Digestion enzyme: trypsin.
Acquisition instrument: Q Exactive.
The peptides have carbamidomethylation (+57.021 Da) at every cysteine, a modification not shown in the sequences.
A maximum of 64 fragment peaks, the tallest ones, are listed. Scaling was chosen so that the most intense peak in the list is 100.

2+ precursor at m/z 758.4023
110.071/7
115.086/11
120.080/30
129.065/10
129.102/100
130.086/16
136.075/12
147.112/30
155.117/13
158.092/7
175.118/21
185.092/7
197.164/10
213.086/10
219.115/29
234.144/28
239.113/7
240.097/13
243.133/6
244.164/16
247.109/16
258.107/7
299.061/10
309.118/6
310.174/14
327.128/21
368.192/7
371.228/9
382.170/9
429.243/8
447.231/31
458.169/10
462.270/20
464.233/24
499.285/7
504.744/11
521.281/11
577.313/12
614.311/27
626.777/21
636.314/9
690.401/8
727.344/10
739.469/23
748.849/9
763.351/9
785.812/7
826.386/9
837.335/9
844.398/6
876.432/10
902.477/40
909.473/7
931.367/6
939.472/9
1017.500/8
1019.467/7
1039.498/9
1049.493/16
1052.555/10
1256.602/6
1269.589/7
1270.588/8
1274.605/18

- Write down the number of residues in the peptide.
  Residue count: 13.

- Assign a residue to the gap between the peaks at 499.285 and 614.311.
  gap=115.026; residue=aspartate (D); residue mass=115.027

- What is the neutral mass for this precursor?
  1514.790 Da, from (m/z − 1.00728) × 2.

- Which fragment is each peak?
  y1 at 147.112; y2 at 234.144; y4 at 464.233; y5 at 577.313; y6 at 690.401; y8 at 902.477; y9 at 1017.500; y11 at 1274.605; b3 at 371.228; b4 at 499.285; b5 at 614.311; b7 at 826.386; b8 at 939.472; b9 at 1052.555; y1-H2O at 129.102; y1-NH3 at 130.086; y11-H2O at 1256.602

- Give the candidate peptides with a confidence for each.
  1. KIEQDPDLITESK [0.99]